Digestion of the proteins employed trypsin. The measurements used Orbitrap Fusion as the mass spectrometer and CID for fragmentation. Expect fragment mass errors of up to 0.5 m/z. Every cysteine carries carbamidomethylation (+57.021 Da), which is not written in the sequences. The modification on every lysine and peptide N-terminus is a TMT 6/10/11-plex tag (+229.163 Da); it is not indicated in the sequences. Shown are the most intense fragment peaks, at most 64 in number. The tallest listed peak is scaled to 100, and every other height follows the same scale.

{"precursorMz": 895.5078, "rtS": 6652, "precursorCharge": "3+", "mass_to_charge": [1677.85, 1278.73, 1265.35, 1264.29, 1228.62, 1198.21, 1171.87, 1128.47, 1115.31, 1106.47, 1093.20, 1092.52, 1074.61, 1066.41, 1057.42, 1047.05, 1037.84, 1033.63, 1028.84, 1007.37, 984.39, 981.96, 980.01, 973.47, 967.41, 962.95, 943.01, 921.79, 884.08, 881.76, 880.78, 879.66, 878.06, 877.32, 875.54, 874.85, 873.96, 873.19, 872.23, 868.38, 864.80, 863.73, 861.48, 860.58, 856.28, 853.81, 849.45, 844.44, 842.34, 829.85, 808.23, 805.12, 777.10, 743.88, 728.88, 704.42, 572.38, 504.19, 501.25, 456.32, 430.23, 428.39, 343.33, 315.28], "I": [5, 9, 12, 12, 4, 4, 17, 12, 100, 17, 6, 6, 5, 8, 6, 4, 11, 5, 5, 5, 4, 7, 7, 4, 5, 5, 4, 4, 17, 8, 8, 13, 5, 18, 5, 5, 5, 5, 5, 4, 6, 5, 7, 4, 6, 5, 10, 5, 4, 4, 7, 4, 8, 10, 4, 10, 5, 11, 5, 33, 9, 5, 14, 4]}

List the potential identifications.
LLPPKPSSQGFTNSTVAAPSAR, near certain, 99%

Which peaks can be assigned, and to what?
y4	430.23
y5	501.25
y6	572.38
y10	973.47
y11	1074.61
y17	1677.85
y20^2	1115.31
y20^3	743.88
y21^2	1171.87
b1	343.33
b2	456.32
b5^2	504.19
b18^2	1128.47
y9-NH3	842.34
a2	428.39
y20-H2O^2 or y20-NH3^2	1106.47
y13 or b8	1278.73